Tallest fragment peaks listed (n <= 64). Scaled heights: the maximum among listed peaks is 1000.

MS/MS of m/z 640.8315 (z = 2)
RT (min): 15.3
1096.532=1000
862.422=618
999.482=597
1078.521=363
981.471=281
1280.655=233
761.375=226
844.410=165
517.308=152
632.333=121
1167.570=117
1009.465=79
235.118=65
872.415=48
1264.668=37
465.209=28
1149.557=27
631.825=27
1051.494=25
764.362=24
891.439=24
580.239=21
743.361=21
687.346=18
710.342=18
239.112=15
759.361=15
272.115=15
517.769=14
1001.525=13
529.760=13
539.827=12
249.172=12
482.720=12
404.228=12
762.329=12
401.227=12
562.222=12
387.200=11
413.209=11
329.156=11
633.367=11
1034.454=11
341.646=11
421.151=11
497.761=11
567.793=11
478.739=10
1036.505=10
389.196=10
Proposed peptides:
1. LAPHTEDLQTR 0.99
Formula: C54H89N17O19
Precursor mass error: -2.8 ppm
Explained intensity: 89%
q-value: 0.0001
Observed mass: 1279.648 Da
Residues whose order the peaks leave open: Q9-R11
Fragment matches:
mz,ion
235.12,int. PH
239.11,int. HT
387.20,y3-17
401.23,b4-18
404.23,y3
465.21,int. PHTE
517.31,y4
631.83,precursor-18^2
632.33,y5
743.36,y6-18
761.38,y6
764.36,b7
844.41,y7-18
862.42,y7
981.47,y8-18
999.48,y8
1078.52,y9-18
1096.53,y9
1149.56,y10-18
1167.57,y10
1280.66,precursor

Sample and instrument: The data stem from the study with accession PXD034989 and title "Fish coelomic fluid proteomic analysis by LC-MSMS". The digestion used trypsin. Which instrument? timsTOF Pro.